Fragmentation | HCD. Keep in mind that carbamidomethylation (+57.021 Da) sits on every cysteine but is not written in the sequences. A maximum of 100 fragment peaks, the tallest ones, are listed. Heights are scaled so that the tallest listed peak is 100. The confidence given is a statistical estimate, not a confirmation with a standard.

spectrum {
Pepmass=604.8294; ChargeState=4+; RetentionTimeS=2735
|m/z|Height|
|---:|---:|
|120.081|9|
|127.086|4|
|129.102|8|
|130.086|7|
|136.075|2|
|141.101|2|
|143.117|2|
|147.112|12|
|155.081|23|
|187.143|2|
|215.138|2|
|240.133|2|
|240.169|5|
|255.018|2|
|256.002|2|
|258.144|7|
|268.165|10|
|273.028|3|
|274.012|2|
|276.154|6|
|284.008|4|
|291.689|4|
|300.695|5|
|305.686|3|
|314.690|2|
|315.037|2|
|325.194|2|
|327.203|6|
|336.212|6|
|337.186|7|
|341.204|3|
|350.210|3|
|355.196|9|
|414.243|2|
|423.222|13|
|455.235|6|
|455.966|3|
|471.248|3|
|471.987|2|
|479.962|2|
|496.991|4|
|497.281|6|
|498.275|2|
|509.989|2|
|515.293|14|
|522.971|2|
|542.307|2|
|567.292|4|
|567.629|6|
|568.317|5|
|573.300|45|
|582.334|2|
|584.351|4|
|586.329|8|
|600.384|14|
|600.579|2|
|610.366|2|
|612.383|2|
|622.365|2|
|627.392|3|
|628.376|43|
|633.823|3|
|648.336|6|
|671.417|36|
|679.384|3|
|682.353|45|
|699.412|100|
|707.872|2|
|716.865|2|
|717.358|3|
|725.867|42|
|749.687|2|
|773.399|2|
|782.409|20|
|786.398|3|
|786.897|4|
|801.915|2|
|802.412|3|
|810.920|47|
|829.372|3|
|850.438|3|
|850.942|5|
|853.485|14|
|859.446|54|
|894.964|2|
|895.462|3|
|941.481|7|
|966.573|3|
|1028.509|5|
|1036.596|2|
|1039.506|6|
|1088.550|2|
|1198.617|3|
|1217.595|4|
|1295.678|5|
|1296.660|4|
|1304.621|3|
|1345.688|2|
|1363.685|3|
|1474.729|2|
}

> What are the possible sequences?
SRGLTLAPGLSPARPLFGSDFEK
Match confidence: almost certain, 99%
Runners-up: none

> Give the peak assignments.
imm(F) (120.081); internal PG-CO (127.086); y1-H2O (129.102); y1-NH3 (130.086); y1 (147.112); internal PG (155.081); internal LT-CO (187.143); internal LT (215.138); y2-H2O (258.144); internal PGL (268.165); y2 (276.154); b6-H2O(2+) (305.686); b6(2+) (314.690); b7-H2O(2+) (341.204); b7(2+) (350.210); internal PGLS (355.196); b4 (414.243); y3 (423.222); y12(3+) (455.235); b5-H2O (497.281); b5 (515.293); y16(3+) (573.300); a6 (600.384); b6-H2O (610.366); b6 (628.376); y11(2+) (633.823); a7 (671.417); y12(2+) (682.353); b7 (699.412); y13-H2O(2+) (716.865); y13-NH3(2+) (717.358); y13(2+) (725.867); y14-H2O(2+) (773.399); y14(2+) (782.409); y15-H2O(2+) (801.915); y15-NH3(2+) (802.412); y15(2+) (810.920); y7 (829.372); y16-H2O(2+) (850.438); y16-H2O(2+) isotope (850.942); b9 (853.485); y16(2+) (859.446); y17(2+) (894.964); y17(2+) isotope (895.462); b10 (966.573); y9 (1039.506); y12-H2O (1345.688); y12 (1363.685)

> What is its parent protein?
Interferon regulatory factor 2-binding protein 1 (IRF2BP1, Q8IU81), residues 176 to 198.

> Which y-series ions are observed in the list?
y1, y2, y3, y7, y9, y11, y12, y13, y14, y15, y16 and y17.

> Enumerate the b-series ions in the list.
b4, b5, b6, b7, b9 and b10.